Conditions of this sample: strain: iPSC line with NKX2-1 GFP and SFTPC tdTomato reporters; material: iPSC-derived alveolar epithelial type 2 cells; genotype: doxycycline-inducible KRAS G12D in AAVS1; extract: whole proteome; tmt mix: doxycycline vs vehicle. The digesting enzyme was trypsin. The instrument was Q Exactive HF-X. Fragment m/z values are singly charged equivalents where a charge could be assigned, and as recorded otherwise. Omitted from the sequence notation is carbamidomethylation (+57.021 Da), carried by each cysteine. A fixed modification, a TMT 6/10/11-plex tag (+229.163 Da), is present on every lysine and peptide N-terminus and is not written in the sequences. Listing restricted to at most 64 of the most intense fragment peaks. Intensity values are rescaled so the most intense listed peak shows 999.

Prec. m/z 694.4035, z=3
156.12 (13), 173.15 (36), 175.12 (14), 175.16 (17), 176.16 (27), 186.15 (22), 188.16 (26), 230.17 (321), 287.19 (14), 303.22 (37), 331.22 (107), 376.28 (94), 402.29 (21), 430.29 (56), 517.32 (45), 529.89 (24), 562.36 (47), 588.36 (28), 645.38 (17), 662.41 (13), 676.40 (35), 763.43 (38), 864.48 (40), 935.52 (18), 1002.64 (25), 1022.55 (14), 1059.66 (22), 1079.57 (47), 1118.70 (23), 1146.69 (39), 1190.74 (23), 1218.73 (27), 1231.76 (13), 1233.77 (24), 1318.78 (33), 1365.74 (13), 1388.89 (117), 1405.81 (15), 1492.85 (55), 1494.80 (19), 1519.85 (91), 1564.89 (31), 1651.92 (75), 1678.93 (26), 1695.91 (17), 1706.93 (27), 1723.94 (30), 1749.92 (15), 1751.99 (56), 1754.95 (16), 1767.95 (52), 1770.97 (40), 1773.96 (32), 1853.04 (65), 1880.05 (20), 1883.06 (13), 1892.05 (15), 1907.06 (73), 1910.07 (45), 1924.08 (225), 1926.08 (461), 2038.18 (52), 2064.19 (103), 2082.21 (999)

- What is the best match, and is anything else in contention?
  - TVSAGKGSATSNWK 99%

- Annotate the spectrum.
  230.17 (tag ion) | 303.22 (a1) | 331.22 (b1) | 376.28 (y1) | 402.29 (a2) | 430.29 (b2) | 517.32 (b3) | 562.36 (y2) | 588.36 (b4) | 645.38 (b5) | 676.40 (y3) | 763.43 (y4) | 864.48 (y5) | 935.52 (y6) | 1002.64 (b6) | 1022.55 (y7) | 1059.66 (b7) | 1079.57 (y8) | 1118.70 (a8) | 1146.69 (b8) | 1318.78 (b10) | 1405.81 (b11) | 1519.85 (b12) | 1564.89 (y11) | 1651.92 (y12)

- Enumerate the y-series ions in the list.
  y1, y2, y3, y4, y5, y6, y7, y8, y11 and y12.

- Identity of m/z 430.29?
  m/z: 430.29 | Ion: b2 | Description: the first 2 residues (TV), charge 1+